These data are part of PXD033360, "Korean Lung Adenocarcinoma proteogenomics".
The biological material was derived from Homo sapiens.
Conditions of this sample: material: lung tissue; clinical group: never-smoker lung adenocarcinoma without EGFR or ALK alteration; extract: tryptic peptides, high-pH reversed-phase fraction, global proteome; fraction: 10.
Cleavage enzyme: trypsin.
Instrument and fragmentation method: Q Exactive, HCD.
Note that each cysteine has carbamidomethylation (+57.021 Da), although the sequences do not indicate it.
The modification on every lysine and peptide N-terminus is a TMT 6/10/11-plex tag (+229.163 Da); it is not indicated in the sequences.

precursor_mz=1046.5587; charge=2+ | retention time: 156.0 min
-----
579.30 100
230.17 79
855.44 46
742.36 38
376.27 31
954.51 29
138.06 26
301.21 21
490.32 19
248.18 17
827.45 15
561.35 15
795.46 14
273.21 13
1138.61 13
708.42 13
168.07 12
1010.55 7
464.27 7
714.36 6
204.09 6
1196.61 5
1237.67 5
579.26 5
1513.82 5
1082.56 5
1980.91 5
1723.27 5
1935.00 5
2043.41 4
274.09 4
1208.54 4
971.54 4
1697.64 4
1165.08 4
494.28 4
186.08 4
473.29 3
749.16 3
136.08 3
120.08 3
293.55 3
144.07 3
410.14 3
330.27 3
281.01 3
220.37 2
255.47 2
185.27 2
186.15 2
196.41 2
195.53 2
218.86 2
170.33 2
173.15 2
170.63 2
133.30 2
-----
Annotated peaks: y1 at 376.27, y2 at 490.32, y3 at 561.35, y4 at 708.42, y5 at 795.46, y7 at 1010.55, y8 at 1138.61, y9 at 1237.67, y11 at 1513.82, b1 at 301.21, b2 at 464.27, b3 at 579.30, b4 at 742.36, b5 at 855.44, b6 at 954.51, b7 at 1082.56, b8 at 1196.61, y2-17 at 473.29, a1 at 273.21, a4 at 714.36, a5 at 827.45, imm F at 120.08, imm Y at 136.08, intact tag at 230.17
Ranking: {"AYDYLVQNTSFANK": 0.99}
Chemical formula: C90[13C]8H148N20[15N]2O28
Error: -0.7 ppm
Cleavages seen: 13 of 13
Order taken from the database: none